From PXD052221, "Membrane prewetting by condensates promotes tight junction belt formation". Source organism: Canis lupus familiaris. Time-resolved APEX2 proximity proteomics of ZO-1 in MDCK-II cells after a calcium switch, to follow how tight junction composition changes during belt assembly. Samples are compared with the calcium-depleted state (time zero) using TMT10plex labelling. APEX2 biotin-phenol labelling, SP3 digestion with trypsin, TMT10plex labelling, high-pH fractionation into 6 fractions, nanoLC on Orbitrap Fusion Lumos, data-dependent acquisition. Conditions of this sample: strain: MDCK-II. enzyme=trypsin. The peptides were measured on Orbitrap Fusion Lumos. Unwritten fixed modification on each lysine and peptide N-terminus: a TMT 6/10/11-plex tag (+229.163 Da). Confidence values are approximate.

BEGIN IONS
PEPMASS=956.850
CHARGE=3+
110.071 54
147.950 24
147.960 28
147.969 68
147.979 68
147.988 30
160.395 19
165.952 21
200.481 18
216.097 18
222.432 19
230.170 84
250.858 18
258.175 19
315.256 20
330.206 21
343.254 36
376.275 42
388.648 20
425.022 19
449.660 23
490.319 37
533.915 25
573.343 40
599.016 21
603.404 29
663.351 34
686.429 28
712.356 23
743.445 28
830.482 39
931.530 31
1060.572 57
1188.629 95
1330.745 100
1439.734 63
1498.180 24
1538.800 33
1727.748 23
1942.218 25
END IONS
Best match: LTEIGSTEQHNVPATETEVLNK
Posterior probability: 0.99
Other contenders: none found
Elemental formula: C118[13C]8H208N30[15N]2O43; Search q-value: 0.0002; Neutral mass: 2867.528 Da
Fragment annotation:
110.071,immonium H
230.170,whole tag
315.256,a1
343.254,b1
376.275,y1
490.319,y2
573.343,b3
603.404,y3
663.351,b10²⁺
686.429,b4
743.445,b5
830.482,b6
931.530,b7
1060.572,b8
1188.629,b9
1330.745,y10
1439.734,b11
1538.800,b12